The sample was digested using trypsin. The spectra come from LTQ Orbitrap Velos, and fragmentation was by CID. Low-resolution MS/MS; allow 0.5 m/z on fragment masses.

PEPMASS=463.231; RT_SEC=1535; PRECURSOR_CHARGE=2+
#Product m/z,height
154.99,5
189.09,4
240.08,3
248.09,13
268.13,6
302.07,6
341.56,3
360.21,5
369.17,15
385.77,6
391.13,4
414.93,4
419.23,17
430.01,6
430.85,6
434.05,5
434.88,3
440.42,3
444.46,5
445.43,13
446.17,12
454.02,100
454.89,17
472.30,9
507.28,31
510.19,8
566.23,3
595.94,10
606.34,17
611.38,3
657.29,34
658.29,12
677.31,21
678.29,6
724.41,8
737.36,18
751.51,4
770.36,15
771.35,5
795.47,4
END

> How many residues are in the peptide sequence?
8 residues long.

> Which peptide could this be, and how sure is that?
#1 STMVFQGR (confidence 0.99)

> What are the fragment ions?
y3 at 360.21 | y4 at 507.28 | y5 at 606.34 | y6 at 737.36 | y6^2 at 369.17 | b2 at 189.09 | b4 at 419.23 | b5 at 566.23 | b7 at 751.51 | b3-H2O at 302.07 | b6-NH3 at 677.31 | a4 at 391.13 | p-H2O^2 at 454.02 | b6-NH3 iso1 at 678.29

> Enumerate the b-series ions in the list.
b2, b4, b5 and b7.

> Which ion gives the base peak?
The annotation at m/z 454.02 is p-H2O^2, which stands for the whole peptide after loss of water.

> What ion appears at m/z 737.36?
Identity of m/z 737.36: y6 - the last 6 residues (MVFQGR), charge 1+.

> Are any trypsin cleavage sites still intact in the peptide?
Missed cleavages: none.